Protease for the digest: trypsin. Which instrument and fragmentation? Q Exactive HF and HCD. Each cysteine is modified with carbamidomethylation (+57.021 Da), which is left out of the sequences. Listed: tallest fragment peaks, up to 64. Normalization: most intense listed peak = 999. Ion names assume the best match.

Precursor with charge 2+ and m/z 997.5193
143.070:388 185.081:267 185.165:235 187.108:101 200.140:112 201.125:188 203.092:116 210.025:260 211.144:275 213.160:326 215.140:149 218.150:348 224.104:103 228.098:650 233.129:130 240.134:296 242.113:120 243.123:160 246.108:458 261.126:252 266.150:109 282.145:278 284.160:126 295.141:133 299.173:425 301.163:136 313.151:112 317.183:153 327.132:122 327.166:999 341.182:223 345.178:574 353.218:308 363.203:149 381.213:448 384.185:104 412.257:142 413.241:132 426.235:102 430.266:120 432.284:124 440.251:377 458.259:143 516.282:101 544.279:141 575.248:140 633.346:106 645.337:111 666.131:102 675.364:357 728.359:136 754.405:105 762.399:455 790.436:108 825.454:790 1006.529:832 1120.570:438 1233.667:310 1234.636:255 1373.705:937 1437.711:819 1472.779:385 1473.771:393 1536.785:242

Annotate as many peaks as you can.
218.15 = y2 | 432.28 = y4 | 675.36 = y6 | 762.40 = y7 | 1006.53 = y9 | 1120.57 = y10 | 1233.67 = y11 | 1437.71 = y13 | 1536.79 = y14 | 246.11 = b3 | 345.18 = b4 | 458.26 = b5 | 200.14 = y2-H2O | 201.13 = y2-NH3 | 1373.71 = y13-CH4SO | 1472.78 = y14-CH4SO | 228.10 = b3-H2O | 327.17 = b4-H2O | 440.25 = b5-H2O | 317.18 = a4 | 430.27 = a5 | 185.17 = VL-CO internal | 213.16 = VL internal | 215.14 = TI internal | 261.13 = M(+15.99)L internal | 575.25 = PFSNE internal | 1473.77 = y14-CH4SO iso1

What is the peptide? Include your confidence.
SGTVLVGM(+15.99)LNPFSNETIAK - 0.99